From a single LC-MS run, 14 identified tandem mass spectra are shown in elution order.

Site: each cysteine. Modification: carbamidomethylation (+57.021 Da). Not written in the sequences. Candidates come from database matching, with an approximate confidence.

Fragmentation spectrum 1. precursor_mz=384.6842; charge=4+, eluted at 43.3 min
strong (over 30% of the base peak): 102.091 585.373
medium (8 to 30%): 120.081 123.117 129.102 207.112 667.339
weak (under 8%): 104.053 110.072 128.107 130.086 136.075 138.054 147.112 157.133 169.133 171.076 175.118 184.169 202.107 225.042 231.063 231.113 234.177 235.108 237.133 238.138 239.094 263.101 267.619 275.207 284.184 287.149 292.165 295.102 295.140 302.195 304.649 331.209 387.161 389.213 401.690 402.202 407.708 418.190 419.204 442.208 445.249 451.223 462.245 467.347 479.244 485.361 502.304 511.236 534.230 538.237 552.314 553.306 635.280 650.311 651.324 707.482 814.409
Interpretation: FRDDTSFDNYKK (prob. 0.99)
Modified residues: none
Monoisotopic mass: 1534.7052 Da
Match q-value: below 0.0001
Order not shown by the fragments: F1-D3, N9-Y10
Interpreted peaks: [(120.081, "imm(F)"), (129.102, "y1-H2O"), (130.086, "y1-NH3"), (136.075, "imm(Y)"), (147.112, "y1"), (267.619, "b4++"), (275.207, "y2"), (287.149, "b2-NH3"), (407.708, "y6++"), (419.204, "b3"), (451.223, "y7++"), (534.230, "b4"), (552.314, "y4"), (635.280, "b5"), (650.311, "y5-NH3"), (667.339, "y5"), (814.409, "y6")]

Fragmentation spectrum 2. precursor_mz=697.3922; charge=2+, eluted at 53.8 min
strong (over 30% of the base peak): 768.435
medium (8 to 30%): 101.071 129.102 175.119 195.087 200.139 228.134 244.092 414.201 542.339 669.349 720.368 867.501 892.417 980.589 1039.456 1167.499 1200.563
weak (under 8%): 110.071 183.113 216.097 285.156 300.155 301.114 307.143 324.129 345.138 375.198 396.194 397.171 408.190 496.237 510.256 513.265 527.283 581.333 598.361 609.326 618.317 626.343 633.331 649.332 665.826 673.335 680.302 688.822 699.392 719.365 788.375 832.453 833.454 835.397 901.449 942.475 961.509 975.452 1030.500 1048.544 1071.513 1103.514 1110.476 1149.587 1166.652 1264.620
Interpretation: LNGELVPEPAAKR (prob. 0.99)
Modified residues: none
Monoisotopic mass: 1392.7725 Da
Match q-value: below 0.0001
Order not shown by the fragments: L1-N2, P7-E8, P9-K12
Interpreted peaks: [(175.119, "y1"), (200.139, "a2"), (228.134, "b2"), (285.156, "b3"), (300.155, "GEL internal"), (301.114, "NGE internal"), (397.171, "b4-NH3"), (414.201, "b4"), (510.256, "b5-NH3"), (527.283, "b5"), (542.339, "y5"), (609.326, "b6-NH3"), (626.343, "b6"), (768.435, "y7"), (867.501, "y8"), (980.589, "y9"), (1166.652, "y11")]
Likely interfering peptide: NLGAM(+15.99)GDAGAITCK (2+), giving y2 307.143, y3 408.190, y6 649.332, y7 720.368, y8 835.397, y9 892.417, y10 1039.456

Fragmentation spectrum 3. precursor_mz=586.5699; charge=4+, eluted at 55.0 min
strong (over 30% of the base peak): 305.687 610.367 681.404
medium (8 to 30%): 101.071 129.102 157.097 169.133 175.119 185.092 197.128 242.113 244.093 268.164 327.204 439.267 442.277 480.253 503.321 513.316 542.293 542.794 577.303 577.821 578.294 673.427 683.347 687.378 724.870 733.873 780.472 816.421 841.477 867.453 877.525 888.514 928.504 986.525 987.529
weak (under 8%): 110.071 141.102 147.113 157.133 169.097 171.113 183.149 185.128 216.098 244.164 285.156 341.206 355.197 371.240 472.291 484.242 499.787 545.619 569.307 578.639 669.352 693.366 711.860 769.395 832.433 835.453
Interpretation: RPM(+15.99)RPEDEKPITPVAPAAPVR (prob. 0.90)
Modified residues: oxidation on M3
Monoisotopic mass: 2342.2529 Da
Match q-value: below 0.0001
Order not shown by the fragments: R1-I11, P19-V20
Interpreted peaks: [(141.102, "AP-CO internal"), (169.097, "AP internal"), (169.133, "PV-CO internal"), (171.113, "VA internal"), (175.119, "y1"), (197.128, "PV internal"), (268.164, "PVA internal"), (305.687, "y6++"), (341.206, "y7++"), (371.240, "y3"), (439.267, "y9++"), (442.277, "y4"), (513.316, "y5"), (578.639, "b15+++"), (610.367, "y6"), (681.404, "y7"), (683.347, "b11++"), (724.870, "b12-H2O++"), (733.873, "b12++"), (780.472, "y8"), (867.453, "b15++"), (877.525, "y9")]
Likely interfering peptide: SPGLESQSPIR (2+), giving b2 185.092, b3 242.113, b4 355.197, y4 472.291, b5 484.242, y6 687.378, y7 816.421, y9 986.525

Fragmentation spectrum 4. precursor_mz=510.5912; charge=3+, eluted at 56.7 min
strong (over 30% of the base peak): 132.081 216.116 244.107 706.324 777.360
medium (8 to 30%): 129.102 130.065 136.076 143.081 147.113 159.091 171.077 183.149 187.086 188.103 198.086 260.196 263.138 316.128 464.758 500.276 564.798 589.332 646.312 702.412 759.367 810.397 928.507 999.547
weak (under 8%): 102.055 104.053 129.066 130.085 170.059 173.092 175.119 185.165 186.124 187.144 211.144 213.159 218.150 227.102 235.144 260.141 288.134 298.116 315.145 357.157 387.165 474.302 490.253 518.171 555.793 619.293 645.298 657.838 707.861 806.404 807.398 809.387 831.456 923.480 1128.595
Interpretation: NTWEAPELDKQAK (prob. 0.99)
Modified residues: none
Monoisotopic mass: 1528.7522 Da
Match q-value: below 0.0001
Order not shown by the fragments: N1-T2, K10-Q11
Interpreted peaks: [(102.055, "imm(E)"), (129.102, "y1-H2O"), (130.085, "y1-NH3"), (147.113, "y1"), (159.091, "imm(W)"), (188.103, "a2"), (198.086, "b2-H2O"), (218.150, "y2"), (387.165, "WEA internal"), (464.758, "y8++"), (474.302, "y4"), (500.276, "y9++"), (555.793, "y10-H2O++"), (564.798, "y10++"), (589.332, "y5"), (657.838, "y11++"), (702.412, "y6"), (831.456, "y7"), (928.507, "y8"), (999.547, "y9"), (1128.595, "y10")]
Likely interfering peptide: GWASEDDLK (2+), giving b2 244.107, y2 260.196, b3 315.145, y4 490.253, y5 619.293, y6 706.324, y7 777.360

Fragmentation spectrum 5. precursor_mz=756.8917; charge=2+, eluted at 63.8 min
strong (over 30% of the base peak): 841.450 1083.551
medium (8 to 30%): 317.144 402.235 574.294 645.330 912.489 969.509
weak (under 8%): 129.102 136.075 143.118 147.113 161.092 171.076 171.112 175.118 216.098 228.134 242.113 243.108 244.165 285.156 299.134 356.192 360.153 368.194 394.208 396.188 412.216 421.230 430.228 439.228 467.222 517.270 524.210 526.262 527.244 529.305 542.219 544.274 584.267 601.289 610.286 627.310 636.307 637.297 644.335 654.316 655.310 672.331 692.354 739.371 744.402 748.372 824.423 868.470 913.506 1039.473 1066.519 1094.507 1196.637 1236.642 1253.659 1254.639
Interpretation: TSAGLNGAPVAGDNLR (prob. 0.99)
Modified residues: none
Monoisotopic mass: 1511.7692 Da
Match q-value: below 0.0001
Order not shown by the fragments: T1-A3, D13-L15
Interpreted peaks: [(143.118, "GL-CO internal"), (161.092, "a2"), (171.076, "b2-H2O"), (171.112, "GL internal"), (175.118, "y1"), (216.098, "SAG internal"), (228.134, "LN internal"), (242.113, "b3-H2O"), (243.108, "NGA internal"), (285.156, "GLN internal"), (299.134, "b4-H2O"), (317.144, "b4"), (356.192, "AGLN internal"), (402.235, "a5"), (412.216, "b5-H2O"), (421.230, "y8++"), (430.228, "b5"), (517.270, "y4"), (526.262, "b6-H2O"), (527.244, "b6-NH3"), (544.274, "b6"), (574.294, "y5"), (584.267, "b7-NH3"), (601.289, "b7"), (644.335, "a8"), (645.330, "y6"), (654.316, "b8-H2O"), (655.310, "b8-NH3"), (672.331, "b8"), (744.402, "y7"), (748.372, "precursor-NH3++"), (824.423, "y8-NH3"), (841.450, "y8"), (912.489, "y9"), (969.509, "y10"), (1066.519, "y11-NH3"), (1083.551, "y11"), (1094.507, "b13-NH3"), (1196.637, "y12"), (1236.642, "y13-NH3"), (1253.659, "y13")]

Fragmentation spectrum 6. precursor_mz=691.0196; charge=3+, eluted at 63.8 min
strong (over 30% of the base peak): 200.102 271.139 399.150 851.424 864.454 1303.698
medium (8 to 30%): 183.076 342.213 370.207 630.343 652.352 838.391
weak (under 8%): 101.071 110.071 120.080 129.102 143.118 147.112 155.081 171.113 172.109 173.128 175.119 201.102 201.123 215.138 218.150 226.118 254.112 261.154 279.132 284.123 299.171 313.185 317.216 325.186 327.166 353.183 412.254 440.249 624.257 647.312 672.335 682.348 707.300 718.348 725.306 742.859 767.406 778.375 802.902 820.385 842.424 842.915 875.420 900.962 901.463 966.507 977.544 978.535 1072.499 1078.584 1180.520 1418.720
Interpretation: AQAVPGEDPQTLPHPSEVAK (prob. 0.99)
Modified residues: none
Monoisotopic mass: 2070.0382 Da
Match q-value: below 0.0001
Order not shown by the fragments: A1-Q2, G6-E7, P9-Q10, P15-E17
Interpreted peaks: [(101.071, "imm(Q)"), (110.071, "imm(H)"), (129.102, "y1-H2O"), (143.118, "AV-CO internal"), (147.112, "y1"), (155.081, "PG internal"), (171.113, "AV internal"), (172.109, "a2"), (183.076, "b2-NH3"), (200.102, "b2"), (201.123, "y2-NH3"), (215.138, "TL internal"), (218.150, "y2"), (226.118, "PQ internal"), (254.112, "b3-NH3"), (271.139, "b3"), (284.123, "PGE internal"), (299.171, "QAV internal"), (317.216, "y3"), (325.186, "AVPG internal"), (327.166, "PQT internal"), (342.213, "a4"), (353.183, "b4-NH3"), (370.207, "b4"), (399.150, "PGED internal"), (440.249, "PQTL internal"), (624.257, "PGEDPQ internal"), (630.343, "y6"), (647.312, "PHPSEV internal"), (652.352, "y12++"), (767.406, "y7"), (802.902, "y15++"), (842.424, "y16-H2O++"), (842.915, "y16-NH3++"), (851.424, "y16++"), (864.454, "y8"), (900.962, "y17++"), (901.463, "y17++ M+1"), (977.544, "y9"), (1078.584, "y10"), (1303.698, "y12"), (1418.720, "y13")]

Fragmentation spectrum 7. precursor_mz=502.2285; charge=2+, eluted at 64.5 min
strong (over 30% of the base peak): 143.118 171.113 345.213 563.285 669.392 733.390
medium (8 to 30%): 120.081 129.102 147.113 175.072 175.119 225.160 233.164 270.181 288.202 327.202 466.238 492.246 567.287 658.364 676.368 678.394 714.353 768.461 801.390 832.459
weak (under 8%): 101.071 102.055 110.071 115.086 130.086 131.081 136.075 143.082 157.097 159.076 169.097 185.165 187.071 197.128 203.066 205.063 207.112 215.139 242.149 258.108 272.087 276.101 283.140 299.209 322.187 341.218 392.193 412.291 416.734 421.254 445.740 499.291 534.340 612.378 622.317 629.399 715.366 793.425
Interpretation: DSSFTGSFR (prob. 0.90)
Modified residues: none
Monoisotopic mass: 1002.4407 Da
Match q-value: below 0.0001
Order not shown by the fragments: D1-S2, G6-S7
Interpreted peaks: [(120.081, "imm(F)"), (175.072, "a2"), (175.119, "y1"), (203.066, "b2"), (272.087, "b3-H2O"), (322.187, "y2"), (392.193, "y3-NH3"), (466.238, "y4"), (567.287, "y5"), (714.353, "y6"), (801.390, "y7")]
Likely interfering peptide: GLVGIAM(+15.99)PTK (2+), giving y1 147.113, b2 171.113, b3 270.181, b4 327.202, y3 345.213, y4 492.246, y5 563.285, y6 676.368, y7 733.390, y8 832.459

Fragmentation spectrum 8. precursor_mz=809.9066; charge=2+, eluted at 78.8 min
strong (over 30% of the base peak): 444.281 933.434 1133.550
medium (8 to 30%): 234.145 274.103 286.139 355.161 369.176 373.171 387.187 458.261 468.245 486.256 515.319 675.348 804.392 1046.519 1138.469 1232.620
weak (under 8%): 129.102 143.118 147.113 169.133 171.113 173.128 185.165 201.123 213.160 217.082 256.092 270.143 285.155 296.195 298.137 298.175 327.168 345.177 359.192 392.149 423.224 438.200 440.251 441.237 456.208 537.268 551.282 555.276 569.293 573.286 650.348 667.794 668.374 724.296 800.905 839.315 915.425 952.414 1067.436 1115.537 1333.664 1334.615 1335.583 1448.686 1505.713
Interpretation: IGDTVSIEECAPISK (prob. 0.99)
Modified residues: only the fixed ones
Monoisotopic mass: 1617.7920 Da
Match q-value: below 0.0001
Order not shown by the fragments: P12-I13
Interpreted peaks: [(129.102, "y1-H2O"), (143.118, "a2"), (147.113, "y1"), (171.113, "b2"), (173.128, "TV-CO internal"), (201.123, "TV internal"), (217.082, "DT internal"), (234.145, "y2"), (256.092, "GDT-H2O internal"), (274.103, "GDT internal"), (286.139, "b3"), (298.175, "PIS internal"), (359.192, "a4"), (369.176, "b4-H2O"), (373.171, "GDTV internal"), (387.187, "b4"), (444.281, "y4"), (458.261, "a5"), (468.245, "b5-H2O"), (486.256, "b5"), (515.319, "y5"), (555.276, "b6-H2O"), (573.286, "b6"), (675.348, "y6"), (800.905, "precursor-H2O++"), (804.392, "y7"), (915.425, "y8-H2O"), (933.434, "y8"), (1046.519, "y9"), (1115.537, "y10-H2O"), (1133.550, "y10"), (1232.620, "y11"), (1333.664, "y12"), (1448.686, "y13"), (1505.713, "y14")]

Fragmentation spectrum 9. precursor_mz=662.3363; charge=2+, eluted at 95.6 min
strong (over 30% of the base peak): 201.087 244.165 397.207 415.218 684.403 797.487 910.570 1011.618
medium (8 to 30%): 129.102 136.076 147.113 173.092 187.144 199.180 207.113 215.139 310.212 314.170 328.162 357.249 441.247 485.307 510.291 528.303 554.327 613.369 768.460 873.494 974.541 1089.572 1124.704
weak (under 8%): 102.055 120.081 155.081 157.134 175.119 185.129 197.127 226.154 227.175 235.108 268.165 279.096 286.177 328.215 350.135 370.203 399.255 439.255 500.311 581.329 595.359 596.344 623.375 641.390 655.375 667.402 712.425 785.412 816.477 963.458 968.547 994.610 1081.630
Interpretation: AYDTGGMNLLLR (prob. 0.90)
Modified residues: none
Monoisotopic mass: 1322.6653 Da
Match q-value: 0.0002
Order not shown by the fragments: A1-Y2, G6-L11
Interpreted peaks: [(136.076, "imm(Y)"), (175.119, "y1"), (207.113, "a2"), (235.108, "b2"), (350.135, "b3"), (816.477, "y7"), (873.494, "y8"), (974.541, "y9"), (1089.572, "y10")]
Likely interfering peptide: AEITLLAQQLPK (2+), giving y1 147.113, b2 201.087, y2 244.165, b3 314.170, y3 357.249, b4 415.218, y4 485.307, b5 528.303, y5 613.369, b6 641.390, y6 684.403, b7 712.425, y7 797.487, y8 910.570, b9 968.547, y9 1011.618, b10 1081.630, y10 1124.704

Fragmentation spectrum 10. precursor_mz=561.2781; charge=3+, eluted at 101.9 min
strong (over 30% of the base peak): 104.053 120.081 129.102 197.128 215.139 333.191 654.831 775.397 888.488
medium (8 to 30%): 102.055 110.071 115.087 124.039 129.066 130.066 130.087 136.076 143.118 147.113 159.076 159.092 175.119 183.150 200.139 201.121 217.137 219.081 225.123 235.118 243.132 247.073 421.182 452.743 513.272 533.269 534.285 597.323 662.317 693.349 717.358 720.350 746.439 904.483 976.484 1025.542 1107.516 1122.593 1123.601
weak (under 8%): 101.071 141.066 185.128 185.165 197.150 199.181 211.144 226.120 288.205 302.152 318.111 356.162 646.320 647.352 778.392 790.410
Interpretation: EIMDAPHLLEAEWK (prob. 0.99)
Modified residues: none
Monoisotopic mass: 1680.8181 Da
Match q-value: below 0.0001
Order not shown by the fragments: E1-I2, A11-E12
Interpreted peaks: [(102.055, "a1"), (104.053, "imm(M)"), (110.071, "imm(H)"), (129.102, "y1-H2O"), (130.087, "y1-NH3"), (147.113, "y1"), (159.092, "imm(W)"), (215.139, "a2"), (219.081, "MD-CO internal"), (225.123, "b2-H2O"), (235.118, "PH internal"), (243.132, "b2"), (247.073, "MD internal"), (318.111, "MDA internal"), (333.191, "y2"), (356.162, "b3-H2O"), (421.182, "DAPH internal"), (513.272, "y8++"), (533.269, "y4"), (597.323, "y10++"), (646.320, "y11-NH3++"), (654.831, "y11++"), (662.317, "y5"), (720.350, "y12++"), (775.397, "y6"), (888.488, "y7"), (1025.542, "y8"), (1122.593, "y9"), (1123.601, "y9 M+1")]

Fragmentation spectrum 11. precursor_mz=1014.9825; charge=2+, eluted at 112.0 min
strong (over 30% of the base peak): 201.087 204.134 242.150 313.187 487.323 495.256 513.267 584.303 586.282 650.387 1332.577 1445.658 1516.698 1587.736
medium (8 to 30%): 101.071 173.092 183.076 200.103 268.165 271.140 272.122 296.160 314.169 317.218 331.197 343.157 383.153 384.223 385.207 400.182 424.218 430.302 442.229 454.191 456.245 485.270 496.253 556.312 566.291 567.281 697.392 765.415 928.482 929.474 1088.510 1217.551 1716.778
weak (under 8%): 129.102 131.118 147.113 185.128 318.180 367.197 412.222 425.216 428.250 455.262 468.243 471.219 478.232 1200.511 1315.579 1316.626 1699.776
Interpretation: EALQAAIDECYDYGLLGK (prob. 0.99)
Modified residues: only the fixed ones
Monoisotopic mass: 2027.9510 Da
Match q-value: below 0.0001
Order not shown by the fragments: E1-A2
Interpreted peaks: [(101.071, "imm(Q)"), (129.102, "y1-H2O"), (147.113, "y1"), (173.092, "a2"), (183.076, "b2-H2O"), (185.128, "AL internal"), (200.103, "QA internal"), (201.087, "b2"), (204.134, "y2"), (242.150, "LQ internal"), (271.140, "QAA internal"), (296.160, "b3-H2O"), (313.187, "ALQ internal"), (314.169, "b3"), (317.218, "y3"), (384.223, "ALQA internal"), (424.218, "b4-H2O"), (430.302, "y4"), (442.229, "b4"), (485.270, "a5"), (487.323, "y5"), (495.256, "b5-H2O"), (513.267, "b5"), (556.312, "a6"), (566.291, "b6-H2O"), (567.281, "b6-NH3"), (584.303, "b6"), (650.387, "y6"), (697.392, "b7"), (765.415, "y7"), (928.482, "y8"), (1088.510, "y9"), (1217.551, "y10"), (1332.577, "y11"), (1445.658, "y12"), (1516.698, "y13"), (1587.736, "y14")]

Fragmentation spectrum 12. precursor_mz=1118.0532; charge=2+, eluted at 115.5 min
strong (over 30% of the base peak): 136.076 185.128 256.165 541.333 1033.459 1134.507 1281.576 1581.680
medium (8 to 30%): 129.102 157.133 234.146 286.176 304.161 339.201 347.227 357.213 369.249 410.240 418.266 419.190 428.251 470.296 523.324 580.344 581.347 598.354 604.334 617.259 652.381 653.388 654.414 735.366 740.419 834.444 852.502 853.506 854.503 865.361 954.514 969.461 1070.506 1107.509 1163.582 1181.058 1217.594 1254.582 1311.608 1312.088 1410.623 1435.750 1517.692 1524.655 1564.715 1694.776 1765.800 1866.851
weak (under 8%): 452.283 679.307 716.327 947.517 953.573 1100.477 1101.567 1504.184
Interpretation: ALAITALGNEFTPAGEM(+15.99)IDER (prob. 0.99)
Modified residues: oxidation on M17
Monoisotopic mass: 2234.0889 Da
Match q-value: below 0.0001
Order not shown by the fragments: A1-L2, P13-E16, M17-I18, E20-R21
Interpreted peaks: [(157.133, "a2"), (185.128, "b2"), (256.165, "b3"), (286.176, "AIT internal"), (304.161, "y2"), (357.213, "AITA internal"), (369.249, "b4"), (419.190, "y3"), (452.283, "b5-H2O"), (470.296, "b5"), (523.324, "b6-H2O"), (541.333, "b6"), (654.414, "b7"), (679.307, "y5"), (969.461, "y9-CH4SO"), (1033.459, "y9"), (1070.506, "y10-CH4SO"), (1134.507, "y10"), (1281.576, "y11"), (1410.623, "y12"), (1517.692, "y14-CH4SO"), (1524.655, "y13"), (1581.680, "y14"), (1694.776, "y15"), (1765.800, "y16"), (1866.851, "y17")]
Likely interfering peptide: LAYDNGVNFFDNAEGYESGKSEIVMGEALSK (3+), giving y2 234.146, y3 347.227, y4 418.266, y7 735.366, y9 947.517, y14 1435.750

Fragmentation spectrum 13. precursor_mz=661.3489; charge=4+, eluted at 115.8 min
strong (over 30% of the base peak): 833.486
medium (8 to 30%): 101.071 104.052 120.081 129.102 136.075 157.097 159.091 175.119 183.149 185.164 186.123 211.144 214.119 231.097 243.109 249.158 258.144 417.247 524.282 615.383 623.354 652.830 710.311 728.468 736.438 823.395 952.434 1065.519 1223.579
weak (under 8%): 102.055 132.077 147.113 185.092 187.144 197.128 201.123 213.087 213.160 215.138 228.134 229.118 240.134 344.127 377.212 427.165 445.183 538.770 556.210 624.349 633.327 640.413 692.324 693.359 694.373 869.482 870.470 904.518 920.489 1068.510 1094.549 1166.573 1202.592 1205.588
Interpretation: ETMTEVYRPLYLNQAPLVFTTR (prob. 0.90)
Modified residues: none
Monoisotopic mass: 2641.3574 Da
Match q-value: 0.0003
Order not shown by the fragments: E1-T2, M3-Y11, L12-Q14
Interpreted peaks: [(101.071, "imm(Q)"), (102.055, "a1"), (104.052, "imm(M)"), (120.081, "imm(F)"), (136.075, "imm(Y)"), (175.119, "y1"), (183.149, "PL-CO internal"), (185.164, "LV-CO internal"), (201.123, "EV-CO internal"), (211.144, "PL internal"), (213.087, "b2-H2O"), (213.160, "LV internal"), (228.134, "LN internal"), (229.118, "EV internal"), (231.097, "b2"), (243.109, "NQ internal"), (344.127, "b3-H2O"), (377.212, "y3"), (417.247, "y7++"), (445.183, "b4-H2O"), (524.282, "y4"), (623.354, "y5"), (692.324, "b11++"), (736.438, "y6"), (833.486, "y7"), (904.518, "y8"), (1202.592, "b10-H2O")]

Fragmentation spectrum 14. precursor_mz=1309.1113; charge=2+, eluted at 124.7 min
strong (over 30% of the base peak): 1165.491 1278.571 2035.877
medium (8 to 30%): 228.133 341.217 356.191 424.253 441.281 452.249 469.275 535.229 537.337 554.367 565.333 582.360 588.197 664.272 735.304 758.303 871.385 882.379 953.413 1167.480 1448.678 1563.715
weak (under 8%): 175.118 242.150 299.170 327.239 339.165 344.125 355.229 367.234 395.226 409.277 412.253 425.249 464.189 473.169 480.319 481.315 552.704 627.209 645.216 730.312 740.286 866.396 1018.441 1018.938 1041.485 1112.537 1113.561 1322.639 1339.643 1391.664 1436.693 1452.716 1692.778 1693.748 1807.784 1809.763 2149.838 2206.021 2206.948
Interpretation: LNLAGLPMDEDGILPDAFAEACER (prob. 0.98)
Modified residues: only the fixed ones
Monoisotopic mass: 2616.2200 Da
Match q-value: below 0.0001
Order not shown by the fragments: L1-N2, P7-M8, P15-D16, C22-E23
Interpreted peaks: [(175.118, "y1"), (228.133, "b2"), (242.150, "LAG internal"), (299.170, "NLA internal"), (341.217, "b3"), (344.125, "PMD internal"), (356.191, "NLAG internal"), (395.226, "b4-NH3"), (412.253, "b4"), (441.281, "a5"), (452.249, "b5-NH3"), (464.189, "y3"), (469.275, "b5"), (473.169, "PMDE internal"), (535.229, "y4"), (554.367, "a6"), (565.333, "b6-NH3"), (582.360, "b6"), (588.197, "PMDED internal"), (645.216, "PMDEDG internal"), (664.272, "y5"), (735.304, "y6"), (882.379, "y7"), (953.413, "y8"), (1018.441, "y18++"), (1018.938, "y18++ M+1"), (1165.491, "y10"), (1278.571, "y11"), (1322.639, "b13-NH3"), (1339.643, "b13"), (1391.664, "y12"), (1448.678, "y13"), (1452.716, "b14"), (1563.715, "y14"), (1692.778, "y15"), (1807.784, "y16"), (2035.877, "y18")]

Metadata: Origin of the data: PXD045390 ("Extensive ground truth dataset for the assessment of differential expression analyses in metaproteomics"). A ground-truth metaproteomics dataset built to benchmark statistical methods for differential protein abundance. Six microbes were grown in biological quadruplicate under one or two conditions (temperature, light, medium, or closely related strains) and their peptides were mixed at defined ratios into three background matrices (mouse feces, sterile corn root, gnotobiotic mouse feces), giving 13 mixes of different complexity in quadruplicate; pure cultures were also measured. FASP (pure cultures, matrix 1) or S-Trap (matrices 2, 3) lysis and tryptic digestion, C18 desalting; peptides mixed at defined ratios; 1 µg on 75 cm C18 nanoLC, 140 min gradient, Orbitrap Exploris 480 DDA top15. Enzyme used for proteolysis: trypsin. Fragmentation: HCD; instrument: Orbitrap Exploris 480.